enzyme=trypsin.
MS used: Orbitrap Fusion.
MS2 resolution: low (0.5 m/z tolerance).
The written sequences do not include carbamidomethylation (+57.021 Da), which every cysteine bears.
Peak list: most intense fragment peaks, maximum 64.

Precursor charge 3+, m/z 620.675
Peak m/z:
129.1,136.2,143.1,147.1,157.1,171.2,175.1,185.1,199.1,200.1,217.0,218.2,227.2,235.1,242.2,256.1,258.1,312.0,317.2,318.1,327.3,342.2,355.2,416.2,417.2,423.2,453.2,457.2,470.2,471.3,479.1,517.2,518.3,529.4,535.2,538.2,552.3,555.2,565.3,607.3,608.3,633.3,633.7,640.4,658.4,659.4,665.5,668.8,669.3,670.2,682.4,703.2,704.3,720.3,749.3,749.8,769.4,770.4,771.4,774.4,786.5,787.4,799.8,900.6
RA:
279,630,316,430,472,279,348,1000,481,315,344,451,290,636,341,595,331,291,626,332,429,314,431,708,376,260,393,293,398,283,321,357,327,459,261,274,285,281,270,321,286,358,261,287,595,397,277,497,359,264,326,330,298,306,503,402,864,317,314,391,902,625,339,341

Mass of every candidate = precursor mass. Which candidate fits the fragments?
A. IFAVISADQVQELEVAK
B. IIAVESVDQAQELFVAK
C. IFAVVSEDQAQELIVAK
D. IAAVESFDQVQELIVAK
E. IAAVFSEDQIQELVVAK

IAAVFSEDQIQELVVAK, candidate E. Series b and y, matched ions: 4 for A, 6 for B, 4 for C, 6 for D and 10 for E.

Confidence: 0.99
Labelled peaks: y1-H2O (129.1), y1 (147.1), a2 (157.1), b2 (185.1), y2 (218.2), b3 (256.1), y3 (317.2), b4 (355.2), y4 (416.2), y5 (529.4), b10++ (538.2), y6-H2O (640.4), y6 (658.4), y7 (786.5)